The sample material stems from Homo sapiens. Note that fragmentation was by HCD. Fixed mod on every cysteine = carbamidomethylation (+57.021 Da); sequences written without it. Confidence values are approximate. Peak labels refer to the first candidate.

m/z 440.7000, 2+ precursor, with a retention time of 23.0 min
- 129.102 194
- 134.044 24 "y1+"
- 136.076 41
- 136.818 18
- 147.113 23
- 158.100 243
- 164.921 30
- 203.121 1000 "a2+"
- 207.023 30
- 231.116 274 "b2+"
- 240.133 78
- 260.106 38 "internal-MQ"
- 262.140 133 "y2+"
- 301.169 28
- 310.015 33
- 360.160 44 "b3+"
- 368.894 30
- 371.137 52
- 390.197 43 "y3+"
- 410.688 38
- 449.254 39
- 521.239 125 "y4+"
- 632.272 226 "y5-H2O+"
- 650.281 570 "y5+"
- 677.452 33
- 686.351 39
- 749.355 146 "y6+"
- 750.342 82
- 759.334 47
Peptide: MVEMQKD
Estimated probability: 99%
Modified residues: none
Mass error: +2.7 ppm
Intensity explained: 71%
Bonds covered: 6 of 6
Species: Homo sapiens
Observed mass: 879.385 Da
Residues whose order the peaks leave open: none